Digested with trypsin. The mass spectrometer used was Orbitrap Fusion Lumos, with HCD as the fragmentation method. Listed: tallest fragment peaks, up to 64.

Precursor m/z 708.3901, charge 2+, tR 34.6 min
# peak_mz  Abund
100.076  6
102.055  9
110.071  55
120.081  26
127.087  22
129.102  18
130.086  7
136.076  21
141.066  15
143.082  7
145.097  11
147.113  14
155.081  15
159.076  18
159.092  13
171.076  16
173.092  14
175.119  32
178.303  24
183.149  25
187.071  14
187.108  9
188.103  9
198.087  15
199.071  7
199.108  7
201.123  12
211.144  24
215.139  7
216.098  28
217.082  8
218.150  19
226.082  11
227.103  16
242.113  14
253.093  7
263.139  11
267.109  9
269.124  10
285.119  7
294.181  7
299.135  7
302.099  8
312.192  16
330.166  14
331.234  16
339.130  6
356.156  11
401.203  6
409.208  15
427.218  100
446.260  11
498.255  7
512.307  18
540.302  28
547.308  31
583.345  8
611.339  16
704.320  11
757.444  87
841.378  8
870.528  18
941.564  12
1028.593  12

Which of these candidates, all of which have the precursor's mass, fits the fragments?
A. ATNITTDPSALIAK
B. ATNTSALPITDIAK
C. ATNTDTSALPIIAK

The peptide is ATNTSALPITDIAK (B).

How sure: 99%
Explained peaks: {"y1 +K": 147.11, "y2 +A": 218.15, "y3 +I": 331.23, "y4 +D": 446.26, "y5 +T": 547.31, "y7 +PI": 757.44, "y8 +L": 870.53, "y9 +A": 941.56, "y10 +S": 1028.59, "b2 +AT": 173.09, "y1-18": 129.10, "y1-17": 130.09, "y2-17": 201.12, "b2-18": 155.08, "b3-18": 269.12, "a2": 145.10, "internal PIT-18": 294.18, "internal PIT": 312.19, "internal ITD": 330.17, "internal TDIA": 401.20, "internal PITD": 427.22, "internal PITDI": 540.30, "internal PITDIA": 611.34}